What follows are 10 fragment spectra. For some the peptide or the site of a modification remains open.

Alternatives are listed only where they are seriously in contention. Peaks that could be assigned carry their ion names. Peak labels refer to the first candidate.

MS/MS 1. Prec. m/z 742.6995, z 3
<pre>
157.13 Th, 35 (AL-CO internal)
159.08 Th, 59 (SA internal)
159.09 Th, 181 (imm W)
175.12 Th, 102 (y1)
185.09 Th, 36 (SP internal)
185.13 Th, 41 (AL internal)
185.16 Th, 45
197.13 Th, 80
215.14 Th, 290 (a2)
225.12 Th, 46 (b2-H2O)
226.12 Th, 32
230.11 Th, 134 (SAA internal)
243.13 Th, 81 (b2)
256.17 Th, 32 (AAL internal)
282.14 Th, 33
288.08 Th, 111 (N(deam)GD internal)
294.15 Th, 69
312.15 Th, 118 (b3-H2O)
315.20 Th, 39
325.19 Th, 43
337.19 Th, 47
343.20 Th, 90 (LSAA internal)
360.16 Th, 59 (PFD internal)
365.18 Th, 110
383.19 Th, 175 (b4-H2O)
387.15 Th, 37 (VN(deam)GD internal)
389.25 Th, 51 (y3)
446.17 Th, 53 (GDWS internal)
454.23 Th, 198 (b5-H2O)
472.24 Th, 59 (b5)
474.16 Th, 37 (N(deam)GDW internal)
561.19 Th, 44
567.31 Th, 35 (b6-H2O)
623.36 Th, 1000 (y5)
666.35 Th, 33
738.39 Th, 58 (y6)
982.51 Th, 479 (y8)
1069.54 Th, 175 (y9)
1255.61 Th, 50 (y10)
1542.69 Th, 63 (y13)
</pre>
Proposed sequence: ELSAALVN(deam)GDWSPFDPHTIR
Certainty: 0.90
Share of listed intensity explained: 87% | Order taken from the database: E1-L2, S3-A5, L6-V7, N8-D10, P13-F14, P16-H17, T18-I19

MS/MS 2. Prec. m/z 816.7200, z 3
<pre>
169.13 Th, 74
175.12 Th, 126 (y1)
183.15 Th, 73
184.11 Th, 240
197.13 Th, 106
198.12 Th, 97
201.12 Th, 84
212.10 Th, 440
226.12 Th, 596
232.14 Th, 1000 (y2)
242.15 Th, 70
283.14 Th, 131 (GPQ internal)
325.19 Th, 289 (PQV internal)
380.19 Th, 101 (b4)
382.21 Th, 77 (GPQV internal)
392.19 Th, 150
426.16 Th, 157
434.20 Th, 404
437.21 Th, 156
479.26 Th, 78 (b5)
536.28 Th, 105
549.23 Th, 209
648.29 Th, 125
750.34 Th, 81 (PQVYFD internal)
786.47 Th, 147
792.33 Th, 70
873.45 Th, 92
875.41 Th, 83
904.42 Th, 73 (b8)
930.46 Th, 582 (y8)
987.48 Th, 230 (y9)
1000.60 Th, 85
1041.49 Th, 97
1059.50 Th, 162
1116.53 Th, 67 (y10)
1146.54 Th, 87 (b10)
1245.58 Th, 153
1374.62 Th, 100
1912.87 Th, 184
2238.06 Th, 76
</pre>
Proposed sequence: PGPQVYFDIEWEGPK(cm)VDSNGR
Certainty: 0.35

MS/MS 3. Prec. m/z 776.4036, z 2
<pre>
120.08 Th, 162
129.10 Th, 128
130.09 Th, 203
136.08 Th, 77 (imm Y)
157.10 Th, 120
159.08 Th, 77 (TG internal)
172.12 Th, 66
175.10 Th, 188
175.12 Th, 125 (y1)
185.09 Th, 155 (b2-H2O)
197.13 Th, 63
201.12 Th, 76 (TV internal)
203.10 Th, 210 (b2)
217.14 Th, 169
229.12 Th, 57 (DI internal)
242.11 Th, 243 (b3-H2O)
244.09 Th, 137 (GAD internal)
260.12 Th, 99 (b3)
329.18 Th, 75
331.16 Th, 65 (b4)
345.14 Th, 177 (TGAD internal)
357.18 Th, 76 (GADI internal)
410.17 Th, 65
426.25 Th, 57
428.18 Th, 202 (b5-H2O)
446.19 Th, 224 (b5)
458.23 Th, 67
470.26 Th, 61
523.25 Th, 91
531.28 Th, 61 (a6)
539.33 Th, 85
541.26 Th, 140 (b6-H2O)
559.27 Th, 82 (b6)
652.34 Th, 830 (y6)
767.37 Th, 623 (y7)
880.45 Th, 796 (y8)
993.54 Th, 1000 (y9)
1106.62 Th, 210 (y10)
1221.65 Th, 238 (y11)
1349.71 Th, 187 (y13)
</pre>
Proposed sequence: TTGADILIDGGYTVR
Certainty: 0.99
Share of listed intensity explained: 79% | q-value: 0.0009 | Protein match: L-xylulose reductase (BJF96_g3324, A0A2J8C9H0) | Taxon: Verticillium dahliae | Order taken from the database: G10-V14

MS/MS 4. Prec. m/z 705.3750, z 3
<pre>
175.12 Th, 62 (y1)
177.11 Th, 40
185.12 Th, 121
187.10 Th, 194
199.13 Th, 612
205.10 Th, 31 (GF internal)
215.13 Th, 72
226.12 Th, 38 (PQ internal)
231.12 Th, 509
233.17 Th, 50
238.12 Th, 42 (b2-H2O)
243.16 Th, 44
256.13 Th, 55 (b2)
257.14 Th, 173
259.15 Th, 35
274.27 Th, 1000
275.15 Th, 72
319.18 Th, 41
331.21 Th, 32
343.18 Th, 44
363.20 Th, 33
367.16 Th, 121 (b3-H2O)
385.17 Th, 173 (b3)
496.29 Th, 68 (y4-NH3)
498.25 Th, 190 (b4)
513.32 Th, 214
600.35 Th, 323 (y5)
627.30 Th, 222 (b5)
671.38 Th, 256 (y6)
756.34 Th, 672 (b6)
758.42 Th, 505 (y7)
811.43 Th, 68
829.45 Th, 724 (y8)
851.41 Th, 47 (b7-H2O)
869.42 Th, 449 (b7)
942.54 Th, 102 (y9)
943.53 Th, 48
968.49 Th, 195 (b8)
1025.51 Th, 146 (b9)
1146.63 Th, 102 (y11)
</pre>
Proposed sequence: (cam)-PTELEELVGFIASASPQIR
Certainty: 0.75

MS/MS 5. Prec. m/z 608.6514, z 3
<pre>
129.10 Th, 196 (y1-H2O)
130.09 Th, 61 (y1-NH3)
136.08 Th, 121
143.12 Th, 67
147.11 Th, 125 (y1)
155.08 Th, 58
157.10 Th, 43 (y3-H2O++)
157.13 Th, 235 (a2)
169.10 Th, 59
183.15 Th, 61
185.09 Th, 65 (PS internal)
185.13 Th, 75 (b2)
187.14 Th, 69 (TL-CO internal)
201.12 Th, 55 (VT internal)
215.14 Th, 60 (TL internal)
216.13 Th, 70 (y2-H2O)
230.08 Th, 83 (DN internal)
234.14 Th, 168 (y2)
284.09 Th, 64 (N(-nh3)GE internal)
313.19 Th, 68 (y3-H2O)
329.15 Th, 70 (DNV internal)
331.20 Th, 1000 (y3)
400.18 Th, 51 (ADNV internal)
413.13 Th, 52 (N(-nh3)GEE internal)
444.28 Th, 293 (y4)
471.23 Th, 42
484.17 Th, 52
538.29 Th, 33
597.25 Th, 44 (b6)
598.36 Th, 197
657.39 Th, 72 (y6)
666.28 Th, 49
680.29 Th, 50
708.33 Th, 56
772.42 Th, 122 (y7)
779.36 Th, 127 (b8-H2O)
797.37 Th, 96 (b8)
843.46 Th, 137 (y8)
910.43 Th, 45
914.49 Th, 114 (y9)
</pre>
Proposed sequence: AIN(-nh3)GEEVTLAADNVLPSK
Certainty: 0.70

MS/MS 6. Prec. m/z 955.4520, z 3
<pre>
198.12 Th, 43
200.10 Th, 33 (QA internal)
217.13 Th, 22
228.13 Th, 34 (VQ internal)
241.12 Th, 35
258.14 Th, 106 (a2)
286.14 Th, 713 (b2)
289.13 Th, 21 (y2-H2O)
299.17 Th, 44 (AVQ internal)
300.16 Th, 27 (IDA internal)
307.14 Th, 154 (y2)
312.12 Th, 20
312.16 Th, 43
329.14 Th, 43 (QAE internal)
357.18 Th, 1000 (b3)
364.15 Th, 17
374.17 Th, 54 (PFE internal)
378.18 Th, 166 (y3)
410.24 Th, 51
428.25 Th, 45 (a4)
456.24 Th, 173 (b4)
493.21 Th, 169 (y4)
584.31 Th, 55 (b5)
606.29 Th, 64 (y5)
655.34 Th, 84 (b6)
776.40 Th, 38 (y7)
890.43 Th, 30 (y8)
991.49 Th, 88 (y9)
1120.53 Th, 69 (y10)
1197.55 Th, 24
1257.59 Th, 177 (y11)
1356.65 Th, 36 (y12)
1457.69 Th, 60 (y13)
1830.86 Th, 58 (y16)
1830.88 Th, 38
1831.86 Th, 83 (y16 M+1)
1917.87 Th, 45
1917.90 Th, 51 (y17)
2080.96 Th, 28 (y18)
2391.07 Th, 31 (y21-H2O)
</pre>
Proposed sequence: (cam)-IDAVQAEYSPFETVHETNGLIDAC(cam)K
Certainty: 0.75

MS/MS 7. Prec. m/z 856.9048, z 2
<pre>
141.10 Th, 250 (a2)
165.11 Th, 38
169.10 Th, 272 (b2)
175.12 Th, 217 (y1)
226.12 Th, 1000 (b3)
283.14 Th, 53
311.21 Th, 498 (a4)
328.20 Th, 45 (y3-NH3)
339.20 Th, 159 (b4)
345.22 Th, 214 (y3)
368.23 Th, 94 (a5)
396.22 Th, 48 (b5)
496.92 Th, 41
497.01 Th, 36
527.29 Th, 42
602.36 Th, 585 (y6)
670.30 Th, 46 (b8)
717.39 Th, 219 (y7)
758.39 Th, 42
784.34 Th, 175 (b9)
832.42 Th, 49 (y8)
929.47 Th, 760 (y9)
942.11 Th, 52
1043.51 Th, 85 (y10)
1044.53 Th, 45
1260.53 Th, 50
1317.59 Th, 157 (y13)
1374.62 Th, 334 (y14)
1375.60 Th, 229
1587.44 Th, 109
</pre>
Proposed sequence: PAGLGGGC(cam)NPDDSGIGIR
Certainty: 0.99
Share of listed intensity explained: 88% | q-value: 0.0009 | Protein match: RFX-type winged-helix domain-containing protein (BJF96_g1402, A0A2J8E2X3) | Taxon: Verticillium dahliae | Order taken from the database: P1-A2, G6-C8, S13-I15, G16-I17

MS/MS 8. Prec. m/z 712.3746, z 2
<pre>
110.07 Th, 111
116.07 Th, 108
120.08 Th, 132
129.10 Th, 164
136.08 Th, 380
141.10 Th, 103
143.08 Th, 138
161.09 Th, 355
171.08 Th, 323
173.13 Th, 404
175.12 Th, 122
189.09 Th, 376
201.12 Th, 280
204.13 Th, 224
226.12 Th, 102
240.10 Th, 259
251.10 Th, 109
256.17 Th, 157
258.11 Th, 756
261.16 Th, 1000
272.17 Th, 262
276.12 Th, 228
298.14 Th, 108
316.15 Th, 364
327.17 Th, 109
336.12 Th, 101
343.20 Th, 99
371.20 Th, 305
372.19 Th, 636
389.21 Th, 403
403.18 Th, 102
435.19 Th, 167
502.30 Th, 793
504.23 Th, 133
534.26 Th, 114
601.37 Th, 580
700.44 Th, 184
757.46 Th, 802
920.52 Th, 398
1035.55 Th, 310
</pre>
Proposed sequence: unassigned

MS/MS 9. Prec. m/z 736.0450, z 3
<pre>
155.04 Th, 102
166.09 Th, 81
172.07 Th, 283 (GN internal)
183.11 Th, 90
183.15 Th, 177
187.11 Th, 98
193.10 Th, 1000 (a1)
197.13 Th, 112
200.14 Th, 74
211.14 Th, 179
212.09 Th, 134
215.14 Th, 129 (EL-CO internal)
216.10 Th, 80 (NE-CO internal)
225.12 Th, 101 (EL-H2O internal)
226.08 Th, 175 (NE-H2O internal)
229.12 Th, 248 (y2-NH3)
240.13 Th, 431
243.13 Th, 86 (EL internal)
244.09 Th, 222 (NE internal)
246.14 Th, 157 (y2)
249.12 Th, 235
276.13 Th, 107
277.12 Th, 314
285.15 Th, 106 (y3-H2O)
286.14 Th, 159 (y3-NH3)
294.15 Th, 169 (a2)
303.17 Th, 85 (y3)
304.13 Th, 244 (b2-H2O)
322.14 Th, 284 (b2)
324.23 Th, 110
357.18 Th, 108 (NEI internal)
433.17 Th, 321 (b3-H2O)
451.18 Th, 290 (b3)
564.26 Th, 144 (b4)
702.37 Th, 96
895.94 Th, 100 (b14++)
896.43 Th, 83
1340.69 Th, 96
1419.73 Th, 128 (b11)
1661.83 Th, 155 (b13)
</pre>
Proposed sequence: (cam)-YTELKKDLEELQNEIGNI
Certainty: 0.40

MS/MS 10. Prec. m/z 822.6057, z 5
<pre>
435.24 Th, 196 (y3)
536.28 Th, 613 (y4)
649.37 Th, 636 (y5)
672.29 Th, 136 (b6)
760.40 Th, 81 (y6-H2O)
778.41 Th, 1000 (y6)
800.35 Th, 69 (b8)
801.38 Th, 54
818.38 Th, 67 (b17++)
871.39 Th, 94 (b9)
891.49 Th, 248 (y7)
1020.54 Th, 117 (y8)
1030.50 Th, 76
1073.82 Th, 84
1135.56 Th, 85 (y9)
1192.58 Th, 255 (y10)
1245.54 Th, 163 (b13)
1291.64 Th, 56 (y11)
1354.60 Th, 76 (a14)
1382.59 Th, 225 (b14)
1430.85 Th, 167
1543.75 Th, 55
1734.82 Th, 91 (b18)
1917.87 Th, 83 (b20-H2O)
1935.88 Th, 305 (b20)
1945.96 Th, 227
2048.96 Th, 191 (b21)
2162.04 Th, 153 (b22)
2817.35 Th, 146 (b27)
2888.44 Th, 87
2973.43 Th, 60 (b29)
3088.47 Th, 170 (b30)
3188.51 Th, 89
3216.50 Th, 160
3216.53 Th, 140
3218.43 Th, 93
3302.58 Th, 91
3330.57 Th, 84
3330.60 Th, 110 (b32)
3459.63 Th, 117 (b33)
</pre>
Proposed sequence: ERAAEDAGATSADHPGVVSNILHDKFQVGDEIEITYPR isolated at M+1
Certainty: 0.98
Share of listed intensity explained: 80% | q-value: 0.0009 | Protein match: nitric oxide dioxygenase (BJF96_g9975, A0A2J8EPV9) | Taxon: Verticillium dahliae | Order taken from the database: E1-D6, A7-G8, T10-D13, P15-V17, S19-N20, H23-Q27, Y36-R38

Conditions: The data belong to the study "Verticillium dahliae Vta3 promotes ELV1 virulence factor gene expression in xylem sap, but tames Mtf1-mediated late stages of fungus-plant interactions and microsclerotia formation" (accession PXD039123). Sample source (organism): Verticillium dahliae JR2. Mycelium grown 5 days in potato dextrose medium; protein extraction, GFP-Trap agarose pull-down, chloroform-methanol extraction, trypsin digest with RapiGest, StageTip cleanup; nanoLC-MS/MS on Q Exactive HF (HCD), MaxQuant/Perseus label-free analysis. Digestion: trypsin. What were the spectra measured on? Q Exactive HF. Note that fragments of known charge are reported as if singly charged.